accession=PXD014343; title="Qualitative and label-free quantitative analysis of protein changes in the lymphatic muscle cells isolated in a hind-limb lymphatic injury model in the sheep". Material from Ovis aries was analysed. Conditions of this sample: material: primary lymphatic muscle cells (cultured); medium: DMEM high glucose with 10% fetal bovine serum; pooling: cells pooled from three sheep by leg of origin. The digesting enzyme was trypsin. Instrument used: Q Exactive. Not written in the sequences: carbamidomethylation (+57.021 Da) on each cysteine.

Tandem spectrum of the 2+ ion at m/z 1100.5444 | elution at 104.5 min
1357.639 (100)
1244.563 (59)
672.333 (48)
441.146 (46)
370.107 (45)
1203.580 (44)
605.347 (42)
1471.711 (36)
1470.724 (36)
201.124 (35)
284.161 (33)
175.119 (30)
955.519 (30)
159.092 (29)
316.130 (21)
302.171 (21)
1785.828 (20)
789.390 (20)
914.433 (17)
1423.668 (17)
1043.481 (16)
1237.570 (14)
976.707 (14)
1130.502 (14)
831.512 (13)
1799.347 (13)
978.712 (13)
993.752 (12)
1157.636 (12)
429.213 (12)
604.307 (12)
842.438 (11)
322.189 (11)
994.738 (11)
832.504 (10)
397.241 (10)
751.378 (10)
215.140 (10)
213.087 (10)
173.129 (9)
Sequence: TVTIWELINSEYFTAEQR
Probability correct: 0.99
Modified residues: none; Molecular formula: C100H150N24O32; Theoretical neutral mass: 2199.0848 Da; Mass error: -4.8 ppm; Explained intensity: 52%; Cleavages seen: 12 of 17; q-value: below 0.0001; Order not fixed by the main ion series: T1-V2, W5-E6, T14-Q17
Explained peaks:
175.12: y1
604.31: y5
751.38: y6
914.43: y7
1043.48: y8
1130.50: y9
1244.56: y10
1357.64: y11
1470.72: y12
1785.83: y14
201.12: b2
302.17: b3
1157.64: b10
284.16: b3-18
397.24: b4-18
173.13: a2
215.14: TI internal
316.13: WE internal
429.21: IWE internal
159.09: Imm-W